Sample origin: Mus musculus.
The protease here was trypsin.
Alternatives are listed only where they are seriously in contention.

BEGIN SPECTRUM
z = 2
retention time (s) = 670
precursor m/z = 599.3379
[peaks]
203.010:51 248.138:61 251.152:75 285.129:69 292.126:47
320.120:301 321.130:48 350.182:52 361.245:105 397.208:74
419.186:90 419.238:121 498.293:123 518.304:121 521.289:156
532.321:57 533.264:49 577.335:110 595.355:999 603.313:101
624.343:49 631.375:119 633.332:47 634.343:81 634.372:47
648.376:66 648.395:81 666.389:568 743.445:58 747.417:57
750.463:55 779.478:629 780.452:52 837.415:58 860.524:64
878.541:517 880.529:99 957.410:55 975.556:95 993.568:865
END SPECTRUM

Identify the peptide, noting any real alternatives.
* [Carbamidomethyl]-FDVLAPHLTK 0.85

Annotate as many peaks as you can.
y5 at 595.355 | y9 at 993.568 | y7 at 779.478 | y6 at 666.389 | y8 at 878.541 | b2 at 320.120 | y4 at 498.293 | int LAPH at 419.238 | y5-H2O at 577.335 | y3 at 361.245 | b5 at 603.313 | y9-H2O at 975.556 | b3 at 419.186 | y6-H2O at 648.376 | y8-H2O at 860.524 | b7 at 837.415 | a2 at 292.126

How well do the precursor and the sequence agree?
Since the calculated m/z is 599.3350, the error works out to +4.9 ppm.